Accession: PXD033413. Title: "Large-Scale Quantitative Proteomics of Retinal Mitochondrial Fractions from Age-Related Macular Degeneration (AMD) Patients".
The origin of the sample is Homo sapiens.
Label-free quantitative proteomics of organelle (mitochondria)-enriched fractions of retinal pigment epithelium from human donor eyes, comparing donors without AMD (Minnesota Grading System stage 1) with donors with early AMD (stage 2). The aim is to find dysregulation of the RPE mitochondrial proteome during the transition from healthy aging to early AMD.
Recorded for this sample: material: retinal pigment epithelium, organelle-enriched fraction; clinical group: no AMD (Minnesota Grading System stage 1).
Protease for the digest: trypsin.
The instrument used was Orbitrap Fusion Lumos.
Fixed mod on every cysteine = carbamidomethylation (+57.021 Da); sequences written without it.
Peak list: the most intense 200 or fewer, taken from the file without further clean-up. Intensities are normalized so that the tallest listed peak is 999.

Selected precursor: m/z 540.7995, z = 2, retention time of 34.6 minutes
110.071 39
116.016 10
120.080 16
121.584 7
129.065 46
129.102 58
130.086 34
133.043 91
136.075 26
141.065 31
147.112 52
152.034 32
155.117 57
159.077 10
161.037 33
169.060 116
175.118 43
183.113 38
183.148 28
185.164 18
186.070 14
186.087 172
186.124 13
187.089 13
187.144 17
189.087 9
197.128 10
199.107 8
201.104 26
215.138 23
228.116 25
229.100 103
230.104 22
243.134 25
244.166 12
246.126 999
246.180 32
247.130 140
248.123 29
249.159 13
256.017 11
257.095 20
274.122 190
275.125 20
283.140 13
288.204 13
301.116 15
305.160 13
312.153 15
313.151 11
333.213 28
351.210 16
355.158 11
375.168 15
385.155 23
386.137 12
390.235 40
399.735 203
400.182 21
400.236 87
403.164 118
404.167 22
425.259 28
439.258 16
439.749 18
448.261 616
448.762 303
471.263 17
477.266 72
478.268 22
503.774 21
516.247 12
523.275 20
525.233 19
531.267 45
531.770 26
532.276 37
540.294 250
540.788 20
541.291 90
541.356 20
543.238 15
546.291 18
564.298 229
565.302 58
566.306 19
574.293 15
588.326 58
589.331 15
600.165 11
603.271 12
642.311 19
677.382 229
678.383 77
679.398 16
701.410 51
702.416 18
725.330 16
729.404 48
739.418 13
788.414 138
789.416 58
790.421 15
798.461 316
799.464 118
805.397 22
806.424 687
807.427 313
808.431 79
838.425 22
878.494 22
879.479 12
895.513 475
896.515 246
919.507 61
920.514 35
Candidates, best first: {"GQPPLYHLR": "99%"}
Modifications: none; Elemental formula: C50H77N15O12; Monoisotopic mass: 1079.5876 Da; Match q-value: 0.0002; Source protein: Metaxin-3 (MTX3, Q5HYI7); Species: Homo sapiens; Precursor neutral mass: 1079.584 Da
Ions assigned: Imm-H (110.071); Imm-Y (136.075); b2-NH3 (169.060); y1 (175.118); b2 (186.087); b2 isotope (187.089); b3 (283.140); y2 (288.204); y5(2+) (351.210); y6(2+) (399.735); y6(2+) isotope (400.236); y3 (425.259); y7-NH3(2+) (439.749); y7(2+) (448.261); y7(2+) isotope (448.762); PPLY internal (471.263); y8-NH3(2+) (503.774); y4 (588.326); y4 isotope (589.331); y5 (701.410); y5 isotope (702.416); y6 (798.461); y6 isotope (799.464); y7-NH3 (878.494); y7 (895.513); y7 isotope (896.515)